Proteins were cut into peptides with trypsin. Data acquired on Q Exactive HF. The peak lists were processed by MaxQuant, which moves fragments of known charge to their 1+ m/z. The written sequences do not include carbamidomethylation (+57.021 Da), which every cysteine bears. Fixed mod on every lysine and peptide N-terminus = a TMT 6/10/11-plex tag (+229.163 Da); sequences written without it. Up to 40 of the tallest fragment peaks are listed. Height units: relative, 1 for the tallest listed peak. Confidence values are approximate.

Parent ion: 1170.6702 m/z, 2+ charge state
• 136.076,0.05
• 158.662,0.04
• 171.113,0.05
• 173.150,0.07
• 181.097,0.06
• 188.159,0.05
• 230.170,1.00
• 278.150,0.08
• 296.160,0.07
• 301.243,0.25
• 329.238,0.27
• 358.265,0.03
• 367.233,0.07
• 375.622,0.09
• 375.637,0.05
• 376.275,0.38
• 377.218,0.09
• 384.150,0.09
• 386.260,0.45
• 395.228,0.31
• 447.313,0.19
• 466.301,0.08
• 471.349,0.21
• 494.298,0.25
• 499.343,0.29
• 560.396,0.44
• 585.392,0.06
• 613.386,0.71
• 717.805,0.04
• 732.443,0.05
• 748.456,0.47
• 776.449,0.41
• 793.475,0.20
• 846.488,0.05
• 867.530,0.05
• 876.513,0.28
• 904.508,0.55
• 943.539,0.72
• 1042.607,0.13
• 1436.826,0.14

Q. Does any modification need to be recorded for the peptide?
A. The answer is no.

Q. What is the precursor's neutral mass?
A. 2339.326 Da; that is (m/z − 1.00728) times 2.

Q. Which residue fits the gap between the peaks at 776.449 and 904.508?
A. Between the peaks lies a gap of 128.059, matching glutamine (Q), for which the residue mass is 128.059.

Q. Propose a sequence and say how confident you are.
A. {"VGINYQPPTVVPNGDLAK": "very strong"}

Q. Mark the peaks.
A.
ion	m/z
imm(Y)	136.08
int(GI)	171.11
intact tag	230.17
int(PPT-H2O)	278.15
int(PPT)	296.16
a_1	301.24
b_1	329.24
a_2	358.27
y_1	376.28
int(PNGD)	384.15
b_2	386.26
int(PPTV)	395.23
y_2	447.31
a_3	471.35
int(PPTVV)	494.30
b_3	499.34
y_3	560.40
a_4	585.39
b_4	613.39
y_5	732.44
a_5	748.46
b_5	776.45
y_6	846.49
a_6	876.51
b_6	904.51
y_7	943.54
y_8	1042.61
y_12	1436.83

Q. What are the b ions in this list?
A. b1, b2, b3, b4, b5 and b6.